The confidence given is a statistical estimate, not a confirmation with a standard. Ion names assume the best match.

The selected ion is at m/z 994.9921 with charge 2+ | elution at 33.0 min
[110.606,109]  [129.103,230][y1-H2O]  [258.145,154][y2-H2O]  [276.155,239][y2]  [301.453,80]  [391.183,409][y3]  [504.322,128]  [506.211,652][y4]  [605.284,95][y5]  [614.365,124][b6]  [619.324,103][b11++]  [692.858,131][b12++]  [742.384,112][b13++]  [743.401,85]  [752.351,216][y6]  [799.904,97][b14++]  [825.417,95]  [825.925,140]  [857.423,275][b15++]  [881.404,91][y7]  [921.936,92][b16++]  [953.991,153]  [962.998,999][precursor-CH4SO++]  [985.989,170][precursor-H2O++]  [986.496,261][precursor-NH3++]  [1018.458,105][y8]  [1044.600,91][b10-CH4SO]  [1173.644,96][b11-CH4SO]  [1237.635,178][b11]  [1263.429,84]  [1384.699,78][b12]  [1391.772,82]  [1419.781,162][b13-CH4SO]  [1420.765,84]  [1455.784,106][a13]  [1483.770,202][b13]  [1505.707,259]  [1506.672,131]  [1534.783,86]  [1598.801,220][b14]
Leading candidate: GTTVVRPM(ox)LHEFVN(deam)DEK (95%); or GTTVVRP(ox)MLHEFVN(deam)DEK (5%)
Elemental formula: C86H137N23O29S; Calculated monoisotopic mass: 1987.9673 Da; From protein: Sucrase-isomaltase, intestinal (si, A0AC58HWA7); Observed mass: 1987.970 Da

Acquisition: Sample from Danio rerio. Experimental condition: material: gastrointestinal tract. Protease: trypsin. Acquisition: HCD on Q Exactive HF.